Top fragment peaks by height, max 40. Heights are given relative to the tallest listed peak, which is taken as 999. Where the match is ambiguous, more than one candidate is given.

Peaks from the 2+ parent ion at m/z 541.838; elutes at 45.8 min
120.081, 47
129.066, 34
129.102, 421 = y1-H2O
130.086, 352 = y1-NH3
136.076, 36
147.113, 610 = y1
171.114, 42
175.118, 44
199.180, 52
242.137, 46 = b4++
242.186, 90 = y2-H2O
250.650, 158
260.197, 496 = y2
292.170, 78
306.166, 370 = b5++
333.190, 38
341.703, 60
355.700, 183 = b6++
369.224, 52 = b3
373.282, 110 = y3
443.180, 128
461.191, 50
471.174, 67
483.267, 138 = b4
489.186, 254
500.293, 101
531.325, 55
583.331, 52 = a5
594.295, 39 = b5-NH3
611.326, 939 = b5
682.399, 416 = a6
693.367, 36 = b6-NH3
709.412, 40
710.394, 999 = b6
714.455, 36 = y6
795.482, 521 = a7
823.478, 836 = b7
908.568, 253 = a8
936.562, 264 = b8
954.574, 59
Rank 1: (fo)-RALNQVILK, probability 60%; or another sequence or form, probability 40%
Neutral mass: 1081.661 Da

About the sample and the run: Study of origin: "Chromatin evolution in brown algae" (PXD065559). The study surveys histone post-translational modifications across brown algae and an outgroup to trace chromatin evolution. Histones from fertile gametophytes of several species were profiled by mass spectrometry to identify modifications, alongside ChIP-seq and RNA-seq. Sample conditions: organism: Undaria pinnatifida; medium: Provasoli enriched seawater; extract: acid-extracted histones, in-gel trypsin digest; method: Orbitrap Astral, data-dependent acquisition. Proteins were proteolysed with trypsin. These are HCD spectra.